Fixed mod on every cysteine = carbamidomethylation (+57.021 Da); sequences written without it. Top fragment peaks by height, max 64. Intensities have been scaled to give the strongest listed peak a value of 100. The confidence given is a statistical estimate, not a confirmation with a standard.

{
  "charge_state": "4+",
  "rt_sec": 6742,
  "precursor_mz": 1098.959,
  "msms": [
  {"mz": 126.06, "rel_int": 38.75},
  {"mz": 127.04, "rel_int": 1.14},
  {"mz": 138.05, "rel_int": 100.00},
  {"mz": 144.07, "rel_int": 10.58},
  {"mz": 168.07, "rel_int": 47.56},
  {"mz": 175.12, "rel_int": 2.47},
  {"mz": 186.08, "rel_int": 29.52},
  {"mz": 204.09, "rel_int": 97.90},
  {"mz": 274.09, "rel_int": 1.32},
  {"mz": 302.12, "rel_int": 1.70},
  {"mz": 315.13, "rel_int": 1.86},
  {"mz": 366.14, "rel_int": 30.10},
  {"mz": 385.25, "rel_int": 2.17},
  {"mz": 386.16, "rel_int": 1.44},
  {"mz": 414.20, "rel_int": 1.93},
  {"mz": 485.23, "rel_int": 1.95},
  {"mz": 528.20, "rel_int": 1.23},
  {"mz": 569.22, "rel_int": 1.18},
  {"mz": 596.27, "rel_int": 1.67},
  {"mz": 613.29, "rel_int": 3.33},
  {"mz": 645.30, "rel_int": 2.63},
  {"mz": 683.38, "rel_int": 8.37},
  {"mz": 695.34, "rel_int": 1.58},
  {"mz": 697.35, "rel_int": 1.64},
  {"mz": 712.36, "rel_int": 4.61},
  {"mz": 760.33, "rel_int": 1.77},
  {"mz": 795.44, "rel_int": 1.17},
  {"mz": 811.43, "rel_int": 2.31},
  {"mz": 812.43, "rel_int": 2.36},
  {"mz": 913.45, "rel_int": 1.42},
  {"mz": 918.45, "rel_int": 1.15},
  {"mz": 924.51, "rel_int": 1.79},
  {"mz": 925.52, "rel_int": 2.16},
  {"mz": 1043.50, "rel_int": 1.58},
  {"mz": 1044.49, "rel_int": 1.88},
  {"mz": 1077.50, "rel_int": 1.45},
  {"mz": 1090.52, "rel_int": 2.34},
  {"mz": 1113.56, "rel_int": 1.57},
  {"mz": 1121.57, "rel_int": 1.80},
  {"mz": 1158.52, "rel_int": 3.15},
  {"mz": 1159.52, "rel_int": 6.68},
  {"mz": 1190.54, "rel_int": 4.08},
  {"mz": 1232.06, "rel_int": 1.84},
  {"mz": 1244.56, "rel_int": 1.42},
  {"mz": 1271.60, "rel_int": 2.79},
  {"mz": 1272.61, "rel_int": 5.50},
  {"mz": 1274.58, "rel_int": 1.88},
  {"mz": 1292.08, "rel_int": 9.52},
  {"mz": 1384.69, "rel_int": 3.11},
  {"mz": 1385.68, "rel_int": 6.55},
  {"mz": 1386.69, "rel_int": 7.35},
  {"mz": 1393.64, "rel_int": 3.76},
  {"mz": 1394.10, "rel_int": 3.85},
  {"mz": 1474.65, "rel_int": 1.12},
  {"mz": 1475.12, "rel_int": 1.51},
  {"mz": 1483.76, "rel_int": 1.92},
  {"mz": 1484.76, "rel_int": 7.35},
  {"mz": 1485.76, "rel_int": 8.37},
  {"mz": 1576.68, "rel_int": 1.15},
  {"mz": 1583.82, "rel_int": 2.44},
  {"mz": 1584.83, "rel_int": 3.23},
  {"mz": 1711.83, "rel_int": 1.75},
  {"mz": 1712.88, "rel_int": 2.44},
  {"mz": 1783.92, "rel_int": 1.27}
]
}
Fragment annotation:
175.12: y(1) +R
645.30: y(5)
760.33: y(6) +D
1159.52: y(10)
138.05: HexNAc fragment oxonium
144.07: HexNAc fragment oxonium
168.07: HexNAc-2H2O oxonium
186.08: HexNAc-H2O oxonium
204.09: HexNAc oxonium
366.14: HexHexNAc oxonium
528.20: Hex2HexNAc oxonium
1190.54: Y0^2
1292.08: Y1^2
1474.65: Y3^2
Best match: FKLDWLGNCSGLNDDSYGYR carrying about 2013 Da of N-glycan of unsettled composition
Posterior probability: 90%
Observed mass: 4391.807 Da

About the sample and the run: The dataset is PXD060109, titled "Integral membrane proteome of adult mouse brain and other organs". Taxonomy: Mus musculus. Digestion of the proteins employed trypsin.